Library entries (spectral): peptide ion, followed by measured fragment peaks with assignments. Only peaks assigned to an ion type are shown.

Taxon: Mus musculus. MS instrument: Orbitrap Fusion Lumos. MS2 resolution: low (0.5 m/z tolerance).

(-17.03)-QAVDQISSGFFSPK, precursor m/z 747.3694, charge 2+
peak 129.1 27 y1-H2O
peak 147.0 22 y1
peak 183.1 25 b2
peak 226.2 38 y2-H2O
peak 244.2 100 y2
peak 282.2 42 b3
peak 331.2 57 y3
peak 369.2 21 a4
peak 385.3 15 y7^2
peak 397.1 40 b4
peak 478.3 18 y4
peak 525.2 21 b5
peak 682.3 23 y6
peak 769.5 19 y7
peak 856.5 55 y8
peak 857.5 38 y8 13C
peak 969.6 18 y9
Assignment confidence: confident, 99%

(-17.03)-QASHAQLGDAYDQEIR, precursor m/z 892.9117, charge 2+
peak 136.0 11 imm Y
peak 157.1 10 y1-H2O
peak 175.1 46 y1
peak 288.2 31 y2
peak 379.2 81 a4
peak 389.2 20 b4-H2O
peak 407.1 100 b4
peak 408.1 18 b4 13C
peak 450.2 26 a5
peak 478.1 49 b5
peak 479.2 11 b5 13C
peak 545.3 52 y4
peak 546.3 12 y4 13C
peak 578.3 9 a6
peak 606.3 54 b6
peak 607.2 13 b6 13C
peak 660.2 11 y5
peak 719.4 12 b7
peak 962.4 9 b10
peak 1066.5 54 y9
peak 1067.4 24 y9 13C
peak 1179.5 33 y10
peak 1180.5 18 y10 13C
peak 1290.5 16 y11-NH3
peak 1307.6 23 y11
peak 1308.6 13 y11 13C
peak 1378.6 18 y12
peak 1379.7 16 y12 13C
Assignment confidence: confident, 99%

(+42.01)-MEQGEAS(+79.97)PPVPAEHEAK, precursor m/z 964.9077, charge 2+
peak 129.1 28 y1-H2O
peak 147.1 42 y1
peak 174.1 20 b1
peak 303.1 20 b2
peak 413.1 18 b3-H2O
peak 431.2 22 b3
peak 466.2 20 y4-H2O
peak 484.3 38 y4
peak 488.1 23 b4
peak 617.2 17 b5
peak 781.4 100 y7
peak 782.4 23 y7 13C
peak 880.4 21 y8
peak 977.5 26 y9
peak 1074.6 54 y10
peak 1075.6 19 y10 13C
peak 1214.6 19 y12-H3PO4
Assignment confidence: confident, 99%